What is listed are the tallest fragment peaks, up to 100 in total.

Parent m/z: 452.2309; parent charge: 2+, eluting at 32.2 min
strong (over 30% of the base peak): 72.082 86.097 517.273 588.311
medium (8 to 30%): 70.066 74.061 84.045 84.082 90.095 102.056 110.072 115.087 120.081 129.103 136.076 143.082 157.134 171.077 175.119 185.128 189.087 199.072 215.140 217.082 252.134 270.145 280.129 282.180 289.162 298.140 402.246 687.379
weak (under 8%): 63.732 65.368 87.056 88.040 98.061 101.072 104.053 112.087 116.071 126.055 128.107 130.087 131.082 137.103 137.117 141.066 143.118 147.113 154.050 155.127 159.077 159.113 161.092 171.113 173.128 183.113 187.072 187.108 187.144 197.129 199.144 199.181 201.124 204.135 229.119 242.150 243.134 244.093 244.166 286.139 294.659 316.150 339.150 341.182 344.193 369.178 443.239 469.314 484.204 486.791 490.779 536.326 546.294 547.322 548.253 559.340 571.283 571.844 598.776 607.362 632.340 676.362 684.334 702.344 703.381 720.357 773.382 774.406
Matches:
1) ESVADLNR: confident, 99%
Mods: none | Chemical formula: C36H62N12O15 | Error: +1.6 ppm | Bonds covered: 7 of 7 | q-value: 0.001 | Source protein: Nuclear pore complex protein Nup50 (Nup50, Q7K0D8) | Position in protein: 197-204 | Taxon: Drosophila melanogaster | Precursor neutral mass: 902.447 Da | Residues whose order the peaks leave open: none
Peak identities:
imm. V: 72.082
imm. E-H2O: 84.045
imm. L/I: 86.097
imm. N: 87.056
imm. D: 88.040
a1: 102.056
imm. R-NH3: 112.087
internal VA-CO: 143.118
internal AD-CO: 159.077
internal SV-CO: 159.113
internal VA: 171.113
y1: 175.119
internal AD: 187.072
internal SV: 187.108
a2: 189.087
b2-H2O: 199.072
internal DL-CO: 201.124
b2: 217.082
internal DL: 229.119
internal VAD: 286.139
y2: 289.162
y5^2: 294.659
b3-H2O: 298.140
b3: 316.150
y6^2: 344.193
b4-H2O: 369.178
y3: 402.246
b5-H2O: 484.204
y4: 517.273
y5-NH3: 571.283
y5: 588.311
y6: 687.379
y7: 774.406

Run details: The sample comes from Drosophila melanogaster. Conditions of this sample: strain: S2R+; material: cells; silac mix: Hakai knockdown (heavy) vs lacZ control knockdown (light), forward. The protein sample was treated with trypsin for digestion. Tandem mass spectra were obtained on Q Exactive Plus by means of HCD fragmentation.